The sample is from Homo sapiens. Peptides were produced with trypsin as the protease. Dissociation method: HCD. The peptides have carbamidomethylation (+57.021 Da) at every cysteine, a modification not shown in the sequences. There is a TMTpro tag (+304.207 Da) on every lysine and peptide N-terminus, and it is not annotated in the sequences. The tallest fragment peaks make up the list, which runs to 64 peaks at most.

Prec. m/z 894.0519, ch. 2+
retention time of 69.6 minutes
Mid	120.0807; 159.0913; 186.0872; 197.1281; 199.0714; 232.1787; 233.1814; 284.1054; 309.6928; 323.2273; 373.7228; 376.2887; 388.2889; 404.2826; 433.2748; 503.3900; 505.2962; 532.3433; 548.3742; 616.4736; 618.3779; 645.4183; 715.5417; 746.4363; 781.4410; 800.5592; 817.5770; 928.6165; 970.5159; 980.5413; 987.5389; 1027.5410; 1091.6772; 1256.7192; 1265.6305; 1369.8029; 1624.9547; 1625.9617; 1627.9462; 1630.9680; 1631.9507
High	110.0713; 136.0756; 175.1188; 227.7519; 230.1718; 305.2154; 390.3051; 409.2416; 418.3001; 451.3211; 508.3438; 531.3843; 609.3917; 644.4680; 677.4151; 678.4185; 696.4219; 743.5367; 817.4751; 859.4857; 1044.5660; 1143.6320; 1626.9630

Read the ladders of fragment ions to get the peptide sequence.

Given a precursor m/z of 894.0519 and a charge of 2+, the neutral mass equals 1786.089 Da.

Start at 19.018 (water plus a proton) and follow the y series from the C-terminus:
y1 451.3211: +432.3033 = K(+304.21)
y2 508.3438: +57.0227 = G
y3 609.3917: +101.0479 = T
y4 696.4219: +87.0302 = S
y5 859.4857: +163.0638 = Y
y6 987.5389: +128.0532 = Q
y7 1044.5660: +57.0271 = G
y8 1143.6320: +99.0660 = V
y9 1256.7192: +113.0872 = L/I
y10 1369.8029: +113.0837 = L/I
From the end of the y ladder to the whole peptide (MH+): 417.29 = L/I with the terminal +304.21

b ions, from the N-terminus, starting at a proton (1.007):
b1 418.3001: +417.2928 = L/I with the terminal +304.21
b2 531.3843: +113.0842 = L/I
b3 644.4680: +113.0837 = L/I
b4 743.5367: +99.0687 = V
b5 800.5592: +57.0225 = G
b6 928.6165: +128.0573 = Q
b7 1091.6772: +163.0607 = Y

Peptide match ILLVGQYSTGK; calc. mass 1786.085 Da. Caveat: nothing in these steps tells L from I.

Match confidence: secure
Identified fragments:
  451.3211 y1 +K
  508.3438 y2 +G
  609.3917 y3 +T
  696.4219 y4 +S
  859.4857 y5 +Y
  987.5389 y6 +Q
  1044.5660 y7 +G
  1143.6320 y8 +V
  1256.7192 y9 +L
  1369.8029 y10 +L
  418.3001 b1 +I
  531.3843 b2 +L
  644.4680 b3 +L
  743.5367 b4 +V
  800.5592 b5 +G
  928.6165 b6 +Q
  1091.6772 b7 +Y
  678.4185 y4-H2O
  970.5159 y6-NH3
  1027.5410 y7-NH3
  390.3051 a1
  503.3900 a2
  616.4736 a3
  715.5417 a4
  186.0872 internal GQ
  136.0756 immonium Y
  305.2154 tag ion